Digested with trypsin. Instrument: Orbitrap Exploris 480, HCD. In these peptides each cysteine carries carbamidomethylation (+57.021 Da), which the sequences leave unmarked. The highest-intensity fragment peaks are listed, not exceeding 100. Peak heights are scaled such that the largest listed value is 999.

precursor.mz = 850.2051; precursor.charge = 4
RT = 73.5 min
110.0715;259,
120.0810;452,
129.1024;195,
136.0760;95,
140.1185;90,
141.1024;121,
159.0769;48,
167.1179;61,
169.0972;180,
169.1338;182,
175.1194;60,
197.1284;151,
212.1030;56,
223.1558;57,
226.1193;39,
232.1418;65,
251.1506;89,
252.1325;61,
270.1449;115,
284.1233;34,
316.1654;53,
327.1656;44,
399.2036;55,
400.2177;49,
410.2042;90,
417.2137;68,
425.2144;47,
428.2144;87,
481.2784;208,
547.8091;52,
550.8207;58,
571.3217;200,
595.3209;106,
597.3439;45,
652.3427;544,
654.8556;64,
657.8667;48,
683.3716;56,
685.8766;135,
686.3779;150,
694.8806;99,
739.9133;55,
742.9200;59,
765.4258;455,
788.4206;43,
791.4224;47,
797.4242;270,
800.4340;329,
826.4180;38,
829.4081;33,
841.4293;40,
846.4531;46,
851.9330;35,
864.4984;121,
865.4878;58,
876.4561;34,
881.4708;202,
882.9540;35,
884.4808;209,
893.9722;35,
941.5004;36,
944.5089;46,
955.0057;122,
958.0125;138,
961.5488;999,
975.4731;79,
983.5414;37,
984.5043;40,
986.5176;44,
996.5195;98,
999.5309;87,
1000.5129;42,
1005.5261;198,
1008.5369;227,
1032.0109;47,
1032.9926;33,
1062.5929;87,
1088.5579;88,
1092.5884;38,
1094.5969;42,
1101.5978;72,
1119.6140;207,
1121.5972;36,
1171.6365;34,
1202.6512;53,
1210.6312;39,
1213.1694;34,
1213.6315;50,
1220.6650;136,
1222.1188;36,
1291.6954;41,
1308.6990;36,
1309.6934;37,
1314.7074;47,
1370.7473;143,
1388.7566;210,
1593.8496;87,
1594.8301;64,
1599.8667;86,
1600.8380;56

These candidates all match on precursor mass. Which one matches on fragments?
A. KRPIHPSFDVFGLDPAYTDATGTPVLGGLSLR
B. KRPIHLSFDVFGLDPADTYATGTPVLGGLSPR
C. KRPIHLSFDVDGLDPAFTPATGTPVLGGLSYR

Option: C; peptide: KRPIHLSFDVDGLDPAFTPATGTPVLGGLSYR. A count of matched b and y ions gives 3 for A, 8 for B and 25 for C.

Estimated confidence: almost certain
What each peak is: 110.0715: immonium H, 120.0810: immonium F, 136.0760: immonium Y, 141.1024: int PA-28, 159.0769: int TG, 169.0972: int PA, 169.1338: int PV-28, 175.1194: y1, 197.1284: int PV, 223.1558: int IH-28, 251.1506: int IH, 252.1325: int TPA-18, 270.1449: int TPA, 284.1233: int DPA, 316.1654: int PAF, 327.1656: int PATG, 417.2137: int PAFT, 425.2144: y3, 428.2144: int PATGT, 481.2784: y9^2, 547.8091: b9^2, 595.3209: y5, 597.3439: b10^2, 652.3427: y6, 654.8556: b11^2, 683.3716: b12^2, 685.8766: y14-18^2, 686.3779: y14-18^2 isotope, 694.8806: y14^2, 739.9133: b13^2, 765.4258: y7, 788.4206: b14-18^2, 797.4242: b14^2, 864.4984: y8, 881.4708: b16^2, 893.9722: y18-18^2, 955.0057: b17^2, 961.5488: y9, 996.5195: b18-18^2, 1005.5261: b18^2, 1008.5369: y20-17^2, 1062.5929: y10, 1101.5978: y11-18, 1119.6140: y11, 1202.6512: y12-18, 1220.6650: y12, 1291.6954: y13, 1308.6990: b11, 1309.6934: b11 isotope, 1370.7473: y14-18, 1388.7566: y14, 1593.8496: b14